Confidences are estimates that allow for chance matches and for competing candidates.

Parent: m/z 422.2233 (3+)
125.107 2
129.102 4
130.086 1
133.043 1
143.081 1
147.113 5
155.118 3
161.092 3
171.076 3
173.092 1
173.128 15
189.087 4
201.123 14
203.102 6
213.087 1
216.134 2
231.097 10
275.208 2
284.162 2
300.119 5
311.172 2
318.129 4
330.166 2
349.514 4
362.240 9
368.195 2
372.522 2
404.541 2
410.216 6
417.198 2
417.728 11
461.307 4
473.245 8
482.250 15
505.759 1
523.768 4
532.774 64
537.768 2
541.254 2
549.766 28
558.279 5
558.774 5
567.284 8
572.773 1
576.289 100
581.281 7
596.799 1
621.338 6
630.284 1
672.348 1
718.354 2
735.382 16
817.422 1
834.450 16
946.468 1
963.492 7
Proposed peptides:
* LSTEVNC(+57.02)VSKK (firm)
Modifications: carbamidomethylation on C7
Formula: C52H93N15O19S
Calculated monoisotopic mass: 1263.6493 Da
Matched intensity: 83%
Bonds covered: 10 of 10
Order not fixed by the main ion series: none
Peak labels: 147.113 = y1, 275.208 = y2, 362.240 = y3, 461.307 = y4, 621.338 = y5, 311.172 = y5^2, 735.382 = y6, 368.195 = y6^2, 834.450 = y7, 417.728 = y7^2, 963.492 = y8, 482.250 = y8^2, 532.774 = y9^2, 576.289 = y10^2, 201.123 = b2, 129.102 = y1-18, 130.086 = y1-17, 718.354 = y6-17, 817.422 = y7-17, 946.468 = y8-17, 473.245 = y8-18^2, 523.768 = y9-18^2, 567.284 = y10-18^2, 284.162 = b3-18, 173.128 = a2, 161.092 = int(ST-28), 171.076 = int(ST-18), 189.087 = int(ST), 203.102 = int(TE-28), 213.087 = int(TE-18), 216.134 = int(SK), 231.097 = int(TE), 300.119 = int(STE-18), 318.129 = int(STE), 330.166 = int(TEV), 417.198 = int(STEV), 133.043 = imm. C(cam)

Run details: Experimental condition: run type: standard. Ions fragmented via HCD. Material: synthetic peptides.